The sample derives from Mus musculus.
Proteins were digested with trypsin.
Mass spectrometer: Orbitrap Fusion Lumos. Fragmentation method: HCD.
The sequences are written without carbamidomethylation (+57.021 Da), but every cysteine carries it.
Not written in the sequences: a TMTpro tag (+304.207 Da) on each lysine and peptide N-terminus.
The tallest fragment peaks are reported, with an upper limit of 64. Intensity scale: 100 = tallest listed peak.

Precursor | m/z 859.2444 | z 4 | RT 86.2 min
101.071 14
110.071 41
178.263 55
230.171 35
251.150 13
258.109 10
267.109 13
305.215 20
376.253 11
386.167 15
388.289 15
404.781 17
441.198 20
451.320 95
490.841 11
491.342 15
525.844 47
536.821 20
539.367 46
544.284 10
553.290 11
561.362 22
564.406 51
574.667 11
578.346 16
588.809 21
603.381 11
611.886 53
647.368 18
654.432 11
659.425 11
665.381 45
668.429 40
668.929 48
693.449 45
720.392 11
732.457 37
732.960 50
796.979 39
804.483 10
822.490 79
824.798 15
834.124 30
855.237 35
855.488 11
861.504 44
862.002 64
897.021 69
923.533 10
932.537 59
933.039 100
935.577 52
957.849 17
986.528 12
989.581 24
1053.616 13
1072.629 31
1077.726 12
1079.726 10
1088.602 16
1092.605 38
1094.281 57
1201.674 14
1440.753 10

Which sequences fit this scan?
AKLEATLQEEAAIQQEHLEELK
Probability correct: 0.99
Next best: -

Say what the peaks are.
imm. Q 101.071; imm. H 110.071; internal HL 251.150; internal QE 258.109; internal EH 267.109; whole tag 305.215; b1 376.253; internal QQE 386.167; b2++ 404.781; y1 451.320; b4++ 525.844; y6++ 536.821; b5++ 561.362; y2 564.406; b6++ 611.886; b7-H2O++ 659.425; b7++ 668.429; b7++ 13C 668.929; y3 693.449; y9-H2O++ 720.392; b8++ 732.457; b8++ 13C 732.960; b9++ 796.979; y4-H2O 804.483; y4 822.490; b10++ 861.504; b10++ 13C 862.002; b11++ 897.021; b12-H2O++ 923.533; b12++ 932.537; b12++ 13C 933.039; y5 935.577; y6 1072.629; y7 1201.674

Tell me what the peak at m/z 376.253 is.
m/z 376.253 = b1; the first residue (A), charge 1+.